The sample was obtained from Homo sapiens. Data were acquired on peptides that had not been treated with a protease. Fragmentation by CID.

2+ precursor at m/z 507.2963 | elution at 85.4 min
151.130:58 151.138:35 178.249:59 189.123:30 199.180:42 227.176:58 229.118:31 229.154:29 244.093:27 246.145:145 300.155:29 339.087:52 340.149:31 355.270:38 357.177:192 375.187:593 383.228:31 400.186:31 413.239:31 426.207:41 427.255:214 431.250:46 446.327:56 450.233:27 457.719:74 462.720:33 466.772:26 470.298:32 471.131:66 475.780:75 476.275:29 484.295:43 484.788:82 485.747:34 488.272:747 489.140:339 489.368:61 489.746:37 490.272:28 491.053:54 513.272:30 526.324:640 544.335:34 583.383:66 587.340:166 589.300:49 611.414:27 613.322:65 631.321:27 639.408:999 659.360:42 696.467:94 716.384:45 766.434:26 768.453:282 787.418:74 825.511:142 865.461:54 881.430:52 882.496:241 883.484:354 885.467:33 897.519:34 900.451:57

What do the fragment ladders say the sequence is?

The precursor has m/z 507.2963 and charge 2+, which gives a neutral mass of 1012.578 Da.

y series read C-terminus first; origin at water plus a proton (19.018):
y2 246.145: +227.127 = a gap, perhaps A + R, or L/I + N, or Q + V
y3 375.187: +129.042 = E
y4 488.272: +113.085 = L/I
y5 587.340: +99.068 = V
y6 716.384: +129.044 = E
y7 787.418: +71.034 = A
From the last y ion to the whole peptide (MH+): 226.17 = a gap consistent with L/I + L/I

Here is the b series, read from the N-terminus and starting from a proton (1.007):
b2 227.176: +226.169 = a gap consistent with L/I + L/I
b4 427.255: +200.079 = a gap, perhaps A + E, or C + P
b5 526.324: +99.069 = V
b6 639.408: +113.084 = L/I
b7 768.453: +129.045 = E
b8 882.496: +114.043 = N
From the last b ion up to MH+ less water: 113.08 = L/I

Partial sequence: <gap 226.169>AEVLENL. Any L could be I.

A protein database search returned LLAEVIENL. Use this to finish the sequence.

- LL: calculated 226.168, observed 226.169
Total: 1012.580 Da calculated, 1012.578 Da from the precursor.

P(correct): 0.99
Fragment ions:
m/z 246.15: y2
m/z 375.19: y3
m/z 488.27: y4
m/z 587.34: y5
m/z 716.38: y6
m/z 787.42: y7
m/z 227.18: b2
m/z 427.26: b4
m/z 526.32: b5
m/z 639.41: b6
m/z 768.45: b7
m/z 882.50: b8
m/z 229.12: y2-NH3
m/z 357.18: y3-H2O
m/z 883.48: y8-NH3
m/z 865.46: b8-NH3
m/z 199.18: a2
m/z 611.41: a6
m/z 244.09: int(EN)
m/z 300.16: int(AEV)
m/z 413.24: int(LAEV)